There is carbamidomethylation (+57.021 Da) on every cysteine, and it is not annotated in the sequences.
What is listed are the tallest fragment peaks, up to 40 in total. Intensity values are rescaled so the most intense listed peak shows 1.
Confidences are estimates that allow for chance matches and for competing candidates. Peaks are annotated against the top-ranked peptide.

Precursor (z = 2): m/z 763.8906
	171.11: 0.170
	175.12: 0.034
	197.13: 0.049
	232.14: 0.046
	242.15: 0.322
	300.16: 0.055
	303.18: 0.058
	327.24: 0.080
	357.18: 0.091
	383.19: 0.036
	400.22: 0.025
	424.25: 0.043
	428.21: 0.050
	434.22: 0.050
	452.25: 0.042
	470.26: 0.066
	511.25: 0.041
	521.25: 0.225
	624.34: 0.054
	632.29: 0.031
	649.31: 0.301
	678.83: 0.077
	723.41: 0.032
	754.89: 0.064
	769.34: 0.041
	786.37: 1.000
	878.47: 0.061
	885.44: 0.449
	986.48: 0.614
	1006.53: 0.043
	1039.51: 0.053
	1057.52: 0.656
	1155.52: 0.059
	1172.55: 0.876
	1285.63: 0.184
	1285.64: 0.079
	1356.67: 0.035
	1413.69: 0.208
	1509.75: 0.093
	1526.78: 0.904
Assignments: y7 (786.37) | parent (1526.78) | y11 (1172.55) | y10 (1057.52) | y9 (986.48) | y8 (885.44) | b3 (242.15) | y6 (649.31) | y5 (521.25) | y14 (1413.69) | y12 (1285.63) | b2 (171.11) | internal GALD (357.18) | y13 2+ (678.83) | b5 (470.26) | parent-H2O 2+ (754.89) | b9 (878.47) | y11-NH3 (1155.52) | y3 (303.18) | internal ALD (300.16) | b7-H2O (624.34) | y10-H2O (1039.51) | y4 (434.22) | y2 (232.14) | b10 (1006.53) | b5-H2O (452.25) | y7-NH3 (769.34) | y13 (1356.67) | y1 (175.12) | b8-H2O (723.41) | y6-NH3 (632.29)
Peptide: LGALDATVHQSMAGR - 99%
Elemental formula: C63H107N21O21S
Calculated monoisotopic mass: 1525.7671 Da
Backbone bonds with an ion: 14 of 14
Protein: protein disulfide-isomerase (LOC113496778, A0A7E5VUT9)
Species: Trichoplusia ni
Stretches of unproven order: none

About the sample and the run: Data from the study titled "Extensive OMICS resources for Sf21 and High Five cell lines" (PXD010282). The study covers Spodoptera frugiperda and Trichoplusia ni. Recorded for this sample: strain: High Five; material: cells; extract: tryptic peptides, high pH reversed-phase prefractionated; method: MaxQuant Andromeda peak list, HCD FTMS. enzyme=trypsin. Fragment m/z values are singly charged equivalents where a charge could be assigned, and as recorded otherwise.